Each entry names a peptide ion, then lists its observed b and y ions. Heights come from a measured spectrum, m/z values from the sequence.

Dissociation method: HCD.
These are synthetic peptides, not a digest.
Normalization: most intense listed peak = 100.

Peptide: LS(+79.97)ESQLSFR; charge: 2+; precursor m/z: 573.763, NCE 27
175.119 15 y1
281.090 22 b2
322.187 23 y2
325.685 3 y5(2+)
369.201 9 y6(2+)
409.219 98 y3
410.132 2 b3
522.303 84 y4
625.223 3 b5
650.362 44 y5
737.394 100 y6
866.437 48 y7
1033.435 33 y8

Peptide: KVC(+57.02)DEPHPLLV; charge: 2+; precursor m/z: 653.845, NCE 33
118.086 7 y1
228.171 10 b2
231.170 21 y2
344.254 2 y3
388.201 4 b3
433.695 100 b7(2+)
441.307 39 y4
482.221 30 b8(2+)
503.228 17 b4
538.763 70 b9(2+)
578.366 2 y5
595.305 25 b10(2+)
632.271 19 b5
675.419 13 y6
729.324 9 b6
804.461 2 y7
866.383 63 b7
919.488 4 y8
963.435 3 b8
1076.519 2 b9
1079.519 19 y9
1178.587 9 y10

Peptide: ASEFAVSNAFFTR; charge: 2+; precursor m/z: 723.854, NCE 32
159.076 7 b2
175.119 5 y1
276.167 6 y2
288.119 14 b3
423.235 9 y3
435.187 11 b4
506.225 9 b5
570.303 12 y4
605.293 2 b6
641.341 10 y5
755.383 19 y6
842.416 100 y7
941.484 70 y8
1012.521 59 y9
1159.589 25 y10
1288.632 3 y11